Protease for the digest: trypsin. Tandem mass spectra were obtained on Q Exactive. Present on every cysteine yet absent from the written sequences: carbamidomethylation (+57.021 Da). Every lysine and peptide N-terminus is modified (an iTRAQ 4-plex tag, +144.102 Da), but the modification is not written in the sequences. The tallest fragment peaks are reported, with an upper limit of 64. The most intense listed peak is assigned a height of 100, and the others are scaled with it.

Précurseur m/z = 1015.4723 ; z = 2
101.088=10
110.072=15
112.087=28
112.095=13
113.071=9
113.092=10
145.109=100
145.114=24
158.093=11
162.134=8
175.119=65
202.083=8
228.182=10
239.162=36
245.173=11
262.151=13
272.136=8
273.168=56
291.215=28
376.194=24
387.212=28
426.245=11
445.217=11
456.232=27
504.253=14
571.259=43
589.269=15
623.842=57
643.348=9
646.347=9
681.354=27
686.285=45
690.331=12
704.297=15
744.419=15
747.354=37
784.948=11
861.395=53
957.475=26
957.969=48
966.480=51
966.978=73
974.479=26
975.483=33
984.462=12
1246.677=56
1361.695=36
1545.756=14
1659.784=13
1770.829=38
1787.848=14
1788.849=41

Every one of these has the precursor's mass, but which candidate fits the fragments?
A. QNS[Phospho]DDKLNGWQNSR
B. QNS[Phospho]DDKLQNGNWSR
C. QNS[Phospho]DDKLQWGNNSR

QNS[Phospho]DDKLNGWQNSR, option A. b and y ions matched to peaks: 14 for A, 10 for B and 11 for C.

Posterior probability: 99%
Peak labels: 112.09 R-NH3 immonium, 145.11 intact tag, 158.09 y1-NH3, 175.12 y1, 202.08 int NS, 245.17 a1, 262.15 y2, 273.17 b1, 376.19 y3, 387.21 b2, 456.23 b3-H3PO4, 504.25 y4, 571.26 b4-H3PO4, 623.84 y9²⁺, 681.35 y10²⁺, 686.29 b5-H3PO4, 690.33 y5, 747.35 y6, 861.40 y7, 966.48 precursor-H3PO4²⁺, 966.98 precursor-H3PO4²⁺+i, 974.48 y8, 1246.68 y9, 1361.70 y10, 1545.76 y12-H3PO4, 1659.78 y13-H3PO4